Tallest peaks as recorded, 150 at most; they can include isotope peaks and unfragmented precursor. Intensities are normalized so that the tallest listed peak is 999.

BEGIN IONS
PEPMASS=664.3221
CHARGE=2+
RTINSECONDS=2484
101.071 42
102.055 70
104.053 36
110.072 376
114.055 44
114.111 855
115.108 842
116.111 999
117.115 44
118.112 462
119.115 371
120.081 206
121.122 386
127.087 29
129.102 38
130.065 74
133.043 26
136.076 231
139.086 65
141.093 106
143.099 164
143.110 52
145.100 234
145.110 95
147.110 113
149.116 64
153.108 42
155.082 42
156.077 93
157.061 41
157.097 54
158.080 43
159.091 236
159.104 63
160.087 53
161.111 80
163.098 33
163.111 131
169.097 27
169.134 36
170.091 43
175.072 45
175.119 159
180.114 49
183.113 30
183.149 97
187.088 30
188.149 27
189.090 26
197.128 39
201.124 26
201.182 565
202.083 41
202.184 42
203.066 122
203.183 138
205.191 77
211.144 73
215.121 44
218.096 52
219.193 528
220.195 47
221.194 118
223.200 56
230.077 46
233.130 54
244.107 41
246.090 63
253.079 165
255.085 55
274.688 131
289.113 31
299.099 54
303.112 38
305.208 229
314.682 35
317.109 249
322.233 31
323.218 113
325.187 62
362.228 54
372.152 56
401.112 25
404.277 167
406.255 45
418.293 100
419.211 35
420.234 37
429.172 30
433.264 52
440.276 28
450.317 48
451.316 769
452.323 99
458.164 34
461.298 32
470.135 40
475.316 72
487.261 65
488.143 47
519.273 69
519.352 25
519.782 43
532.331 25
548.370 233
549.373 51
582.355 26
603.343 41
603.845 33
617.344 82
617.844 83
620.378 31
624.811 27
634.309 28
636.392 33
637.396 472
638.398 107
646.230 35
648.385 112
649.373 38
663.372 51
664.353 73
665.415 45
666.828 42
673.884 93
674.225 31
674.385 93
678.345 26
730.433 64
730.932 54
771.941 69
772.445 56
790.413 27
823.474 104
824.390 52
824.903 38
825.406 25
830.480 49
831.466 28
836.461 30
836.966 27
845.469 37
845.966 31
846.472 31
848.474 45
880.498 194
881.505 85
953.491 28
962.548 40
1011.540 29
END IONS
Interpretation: SDNMGWWK[iTRAQ8plex] (confidence 99%)
Theoretical neutral mass: 1326.6334 Da
Precursor mass error: -2.8 ppm
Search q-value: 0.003
Precursor neutral mass: 1326.630 Da
Residues the ladder does not order: S1-D2
Fragment assignments: immonium M at 104.05 | tag reporter at 114.11 | tag reporter at 115.11 | tag reporter at 116.11 | tag reporter at 117.12 | tag reporter at 118.11 | tag reporter at 119.12 | tag reporter at 121.12 | immonium W at 159.09 | a2 at 175.07 | b2 at 203.07 | a3 at 289.11 | b3-H2O at 299.10 | internal NMG at 303.11 | b3 at 317.11 | y1 at 451.32 | y1 13C at 452.32 | b5-NH3 at 488.14 | y2 at 637.40 | y2 13C at 638.40 | b6-NH3 at 674.23 | y3 at 823.47 | y4 at 880.50 | y4 13C at 881.51 | y5 at 1011.54

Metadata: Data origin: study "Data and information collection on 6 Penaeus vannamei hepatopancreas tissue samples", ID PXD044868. Organism: Penaeus vannamei. Sample conditions: material: hepatopancreas; treatment: white spot syndrome virus infection; time: 12 h post infection. The enzyme used for digestion was trypsin. Run on Q Exactive HF.